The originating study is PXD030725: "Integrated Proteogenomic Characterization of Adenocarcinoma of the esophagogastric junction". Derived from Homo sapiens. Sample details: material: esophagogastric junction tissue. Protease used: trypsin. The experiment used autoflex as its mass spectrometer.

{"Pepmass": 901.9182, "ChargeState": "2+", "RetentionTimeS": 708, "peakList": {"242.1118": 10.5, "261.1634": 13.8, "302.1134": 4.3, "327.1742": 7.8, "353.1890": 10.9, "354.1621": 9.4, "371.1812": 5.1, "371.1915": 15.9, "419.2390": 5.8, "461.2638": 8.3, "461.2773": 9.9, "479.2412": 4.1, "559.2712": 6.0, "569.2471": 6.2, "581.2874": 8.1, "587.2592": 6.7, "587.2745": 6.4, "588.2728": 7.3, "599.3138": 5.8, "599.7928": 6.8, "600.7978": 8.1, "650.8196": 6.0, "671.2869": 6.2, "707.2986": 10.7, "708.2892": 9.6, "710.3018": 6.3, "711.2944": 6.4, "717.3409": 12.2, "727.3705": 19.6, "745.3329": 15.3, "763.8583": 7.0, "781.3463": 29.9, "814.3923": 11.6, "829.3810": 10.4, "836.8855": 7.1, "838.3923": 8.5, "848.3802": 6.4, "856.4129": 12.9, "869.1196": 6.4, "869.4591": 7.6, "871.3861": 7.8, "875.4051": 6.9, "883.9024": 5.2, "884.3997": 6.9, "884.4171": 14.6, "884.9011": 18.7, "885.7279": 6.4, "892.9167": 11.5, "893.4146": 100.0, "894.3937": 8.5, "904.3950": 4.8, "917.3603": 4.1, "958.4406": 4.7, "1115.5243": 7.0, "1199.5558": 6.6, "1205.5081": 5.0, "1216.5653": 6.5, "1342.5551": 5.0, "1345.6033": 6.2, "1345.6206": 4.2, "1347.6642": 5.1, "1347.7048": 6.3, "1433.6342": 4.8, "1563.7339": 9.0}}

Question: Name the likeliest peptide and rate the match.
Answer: {"QLESETGTTEEHSLNK": "very strong"}

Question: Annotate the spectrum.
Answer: 461.2773 = y4, 727.3705 = y6, 856.4129 = y7, 479.2412 = y8++, 1115.5243 = y10, 1216.5653 = y11, 1345.6206 = y12, 781.3463 = y14++, 371.1915 = b3, 587.2745 = b5, 745.3329 = b7, 1205.5081 = b11, 1342.5551 = b12, 838.3923 = y7-H2O, 1199.5558 = y11-NH3, 599.7928 = y11-H2O++, 829.3810 = y15-NH3++, 353.1890 = b3-H2O, 354.1621 = b3-NH3, 569.2471 = b5-H2O, 671.2869 = b6-NH3, 559.2712 = a5, 717.3409 = a7, 892.9167 = prec-H2O++, 893.4146 = prec-NH3++

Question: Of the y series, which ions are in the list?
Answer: y4, y6, y7, y8, y10, y11, y12 and y14.

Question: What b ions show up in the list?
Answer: b3, b5, b7, b11 and b12.

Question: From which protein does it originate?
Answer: F-BAR and double SH3 domains protein 2 (FCHSD2, O94868), residues 311 to 326.

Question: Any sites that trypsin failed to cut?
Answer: No, none.